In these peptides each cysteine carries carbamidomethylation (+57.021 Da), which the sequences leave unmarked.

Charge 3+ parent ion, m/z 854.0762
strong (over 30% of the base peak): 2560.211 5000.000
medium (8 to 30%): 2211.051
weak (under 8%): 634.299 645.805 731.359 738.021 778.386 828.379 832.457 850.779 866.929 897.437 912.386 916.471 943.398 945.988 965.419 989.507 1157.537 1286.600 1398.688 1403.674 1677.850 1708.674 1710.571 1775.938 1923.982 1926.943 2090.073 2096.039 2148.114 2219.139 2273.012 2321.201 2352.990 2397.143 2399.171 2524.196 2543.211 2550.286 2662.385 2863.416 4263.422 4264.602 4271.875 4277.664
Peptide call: YWDADKFLHVQTLDGHCGEIR 0.90
Calculated monoisotopic mass: 2559.1965 Da | Precursor mass error: +4.0 ppm | Matched intensity: 58% | Bonds covered: 8 of 20 | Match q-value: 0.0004 | Source protein: Small-subunit processome Utp12 domain-containing protein (EDS130_LOCUS19579, A0A814NFQ5) | Residues: 654-674 | Neutral mass: 2559.207 Da
Fragment assignments: 2560.211: prec, 2211.051: y19, 2096.039: y18, 1403.674: b11, 2273.012: b19, 2397.143: y20, 828.379: y7, 866.929: b14^2+, 1157.537: y10, 634.299: y5, 943.398: y8

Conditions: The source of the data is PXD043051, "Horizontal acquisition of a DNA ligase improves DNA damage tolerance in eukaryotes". The origin of the sample is Adineta vaga. Recorded for this sample: material: whole animal soluble protein extract. The enzyme used for digestion was trypsin. Instrument of acquisition: timsTOF Pro.